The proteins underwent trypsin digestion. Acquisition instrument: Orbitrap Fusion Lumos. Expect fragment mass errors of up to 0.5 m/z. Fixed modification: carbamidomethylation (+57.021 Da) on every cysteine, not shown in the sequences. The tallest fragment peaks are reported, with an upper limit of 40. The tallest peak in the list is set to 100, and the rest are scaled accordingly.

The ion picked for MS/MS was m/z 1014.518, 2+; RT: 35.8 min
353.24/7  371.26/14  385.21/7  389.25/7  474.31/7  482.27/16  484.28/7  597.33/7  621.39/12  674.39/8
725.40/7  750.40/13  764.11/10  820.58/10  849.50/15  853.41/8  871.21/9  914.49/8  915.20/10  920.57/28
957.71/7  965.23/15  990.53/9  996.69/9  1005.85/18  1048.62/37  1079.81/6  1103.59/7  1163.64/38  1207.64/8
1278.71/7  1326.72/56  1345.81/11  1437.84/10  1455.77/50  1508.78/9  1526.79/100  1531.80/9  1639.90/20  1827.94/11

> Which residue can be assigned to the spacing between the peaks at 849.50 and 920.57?
The spacing of 71.07 matches alanine (A), whose residue mass is 71.04.

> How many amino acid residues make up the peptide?
18 residues in total.

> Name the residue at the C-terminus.
Arginine, written R.

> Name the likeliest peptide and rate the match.
VTSTIAEYDKAVELFGER, probability 99%

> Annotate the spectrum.
371.26 b4-H2O+ | 389.25 b4+ | 474.31 a5+ | 484.28 b5-H2O+ | 621.39 y5+ | 674.39 a7+ | 750.40 y6+ | 764.11 y13++ | 820.58 y14++ | 849.50 y7+ | 871.21 y15++ | 914.49 y16++ | 920.57 y8+ | 965.23 y17++ | 1005.85 p-H2O++ | 1048.62 y9+ | 1163.64 y10+ | 1278.71 b12+ | 1326.72 y11+ | 1437.84 y12-H2O+ | 1455.77 y12+ | 1508.78 y13-H2O+ | 1526.79 y13+ | 1639.90 y14+ | 1827.94 y16+